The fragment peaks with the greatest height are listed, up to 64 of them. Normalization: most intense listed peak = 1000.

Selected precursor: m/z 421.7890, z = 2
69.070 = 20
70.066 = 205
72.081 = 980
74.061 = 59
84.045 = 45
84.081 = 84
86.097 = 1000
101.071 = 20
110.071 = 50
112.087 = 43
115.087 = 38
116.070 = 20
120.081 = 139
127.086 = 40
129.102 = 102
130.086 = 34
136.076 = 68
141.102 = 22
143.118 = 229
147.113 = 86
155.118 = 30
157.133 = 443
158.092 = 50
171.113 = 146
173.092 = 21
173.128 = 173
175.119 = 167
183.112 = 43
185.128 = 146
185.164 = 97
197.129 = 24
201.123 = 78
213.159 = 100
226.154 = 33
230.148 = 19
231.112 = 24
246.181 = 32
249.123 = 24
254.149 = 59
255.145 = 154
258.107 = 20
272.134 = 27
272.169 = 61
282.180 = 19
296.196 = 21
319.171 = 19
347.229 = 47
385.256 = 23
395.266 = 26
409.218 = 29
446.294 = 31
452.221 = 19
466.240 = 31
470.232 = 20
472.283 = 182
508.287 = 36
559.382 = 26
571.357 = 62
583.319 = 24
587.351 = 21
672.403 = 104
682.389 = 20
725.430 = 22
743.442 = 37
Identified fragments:
y1 +K 147.113
y2 +V 246.181
y3 +T 347.229
y4 +V 446.294
y5 +I 559.382
b2 +AI 185.128
y1-18 129.102
y1-17 130.086
a2 157.133
int VT-28 173.128
int VT-18 183.112
int IV-28 185.164
int VT 201.123
int IV 213.159
immonium V 72.081
immonium T 74.061
immonium K-17 84.081
immonium L/I 86.097
Possible sequences:
- AIVIVTVK: very high, 99%
Chemical formula: C40H75N9O10
Calculated mass: 841.5637 Da
Error: -0.3 ppm
Share of listed intensity explained: 59%
Bond coverage: 6 of 7
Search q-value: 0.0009
Precursor neutral mass: 841.563 Da
Order not shown by the fragments: A1-I2

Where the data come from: Proteins were cut into peptides with trypsin. Precursors were fragmented using HCD.